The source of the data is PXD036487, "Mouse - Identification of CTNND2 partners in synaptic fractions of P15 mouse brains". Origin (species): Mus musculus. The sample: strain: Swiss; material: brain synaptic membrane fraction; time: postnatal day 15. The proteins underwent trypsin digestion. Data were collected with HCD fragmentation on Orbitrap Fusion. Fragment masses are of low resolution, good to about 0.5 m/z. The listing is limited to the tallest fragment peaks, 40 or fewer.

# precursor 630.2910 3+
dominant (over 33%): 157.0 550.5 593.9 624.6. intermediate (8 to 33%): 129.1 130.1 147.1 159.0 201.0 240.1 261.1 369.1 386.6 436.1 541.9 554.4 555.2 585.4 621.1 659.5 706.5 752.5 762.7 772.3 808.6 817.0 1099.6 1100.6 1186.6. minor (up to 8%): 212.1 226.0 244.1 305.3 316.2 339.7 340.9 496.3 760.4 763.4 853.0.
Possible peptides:
- QGAEWMSPNQENKQNK	0.99
Modifications: none
Monoisotopic mass: 1887.8534 Da
Precursor mass error: -1.2 ppm
Share of listed intensity explained: 61%
Protein match: Protocadherin 9 (Pcdh9, F8VPK8)
Observed mass: 1887.851 Da
Labelled peaks:
129.1 → y1-H2O or b3++
147.1 → y1
159.0 → imm. W
240.1 → b3-NH3
244.1 → y2-NH3
261.1 → y2
316.2 → y5++
369.1 → b4-NH3
550.5 → y9++
554.4 → b5-H2O
555.2 → b5-NH3
593.9 → y10++
621.1 → b11-H2O++
624.6 → precursor-H2O+++
659.5 → y11++
752.5 → y12++
760.4 → y6
772.3 → b7-H2O
817.0 → y13++
1099.6 → y9
1100.6 → y9 isotope
1186.6 → y10